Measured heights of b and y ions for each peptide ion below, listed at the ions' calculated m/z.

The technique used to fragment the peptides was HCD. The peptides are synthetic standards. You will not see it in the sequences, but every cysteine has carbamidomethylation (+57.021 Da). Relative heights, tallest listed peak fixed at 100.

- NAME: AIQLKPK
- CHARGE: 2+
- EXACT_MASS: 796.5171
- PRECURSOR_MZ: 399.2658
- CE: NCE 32
147.113; 41 y1
185.128; 38 b2
244.166; 100 y2
307.205; 8 y5^2+
313.187; 18 b3
363.747; 9 y6^2+
372.261; 40 y3
485.345; 29 y4
613.403; 86 y5

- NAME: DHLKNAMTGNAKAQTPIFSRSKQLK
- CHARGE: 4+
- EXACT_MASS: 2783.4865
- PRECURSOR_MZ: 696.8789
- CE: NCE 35
147.113; 38 y1
253.093; 100 b2
260.197; 14 y2
340.180; 3 b6^2+
366.177; 36 b3
544.658; 6 y14^3+
602.364; 21 y10^2+
625.358; 4 y17^3+
652.888; 9 y11^2+
679.352; 10 b6
702.721; 4 y19^3+
726.400; 3 y20^3+
752.436; 25 y13^2+
791.394; 4 b15^2+
807.113; 9 y22^3+
810.393; 8 b7
816.483; 16 y14^2+
842.440; 6 b23^3+
844.807; 6 y23^3+
909.023; 6 y16^2+
937.534; 5 y17^2+
988.058; 12 y18^2+
993.584; 8 y8
1203.721; 17 y10

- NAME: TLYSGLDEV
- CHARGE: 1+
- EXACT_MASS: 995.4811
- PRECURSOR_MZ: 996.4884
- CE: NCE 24
215.139; 9 b2
247.129; 4 y2
362.156; 8 y3
378.202; 10 b3
465.234; 15 b4
475.240; 6 y4
522.256; 16 b5
532.261; 20 y5
619.293; 72 y6
635.340; 71 b6
750.367; 68 b7
782.357; 100 y7
879.409; 91 b8

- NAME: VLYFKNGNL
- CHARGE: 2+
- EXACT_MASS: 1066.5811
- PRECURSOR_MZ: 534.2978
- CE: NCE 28
132.102; 5 y1
213.160; 42 b2
246.145; 1 y2
376.223; 5 b3
417.209; 1 y4
428.222; 9 y7^2+
484.764; 1 y8^2+
545.304; 21 y5
692.373; 37 y6
765.429; 1 b6
822.451; 1 b7
855.436; 100 y7
936.494; 3 b8
968.520; 11 y8